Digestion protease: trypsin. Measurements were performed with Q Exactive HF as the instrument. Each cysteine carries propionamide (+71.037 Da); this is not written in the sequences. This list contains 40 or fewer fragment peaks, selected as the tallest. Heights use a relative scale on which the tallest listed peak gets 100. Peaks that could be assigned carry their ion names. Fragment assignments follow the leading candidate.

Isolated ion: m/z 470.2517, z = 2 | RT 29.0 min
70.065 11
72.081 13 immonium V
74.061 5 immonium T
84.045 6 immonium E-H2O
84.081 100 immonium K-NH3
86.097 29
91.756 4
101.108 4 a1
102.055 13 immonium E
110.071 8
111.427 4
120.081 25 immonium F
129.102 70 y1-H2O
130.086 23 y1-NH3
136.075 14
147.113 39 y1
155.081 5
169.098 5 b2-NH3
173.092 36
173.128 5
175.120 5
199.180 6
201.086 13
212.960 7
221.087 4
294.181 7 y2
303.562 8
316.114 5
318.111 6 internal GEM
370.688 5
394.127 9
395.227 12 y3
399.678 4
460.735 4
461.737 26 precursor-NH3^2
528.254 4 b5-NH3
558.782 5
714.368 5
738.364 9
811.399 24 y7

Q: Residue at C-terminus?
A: Lysine (K).

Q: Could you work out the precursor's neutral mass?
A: Mass (neutral) 938.489 Da, computed as (m/z − 1.00728) × 2.

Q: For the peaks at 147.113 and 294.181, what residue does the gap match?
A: The two peaks differ by 147.068; this matches phenylalanine (F), residue mass 147.068.

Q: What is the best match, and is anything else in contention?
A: KGEMVTFK (near certain, 98%)

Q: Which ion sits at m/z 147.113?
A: At m/z 147.113: y1, corresponding to the last residue (K), charge 1+.

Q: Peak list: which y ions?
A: y1, y2, y3 and y7.

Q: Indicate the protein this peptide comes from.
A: Integrin alpha-1 (ITGA1, F1MMN6), residues 894 to 901.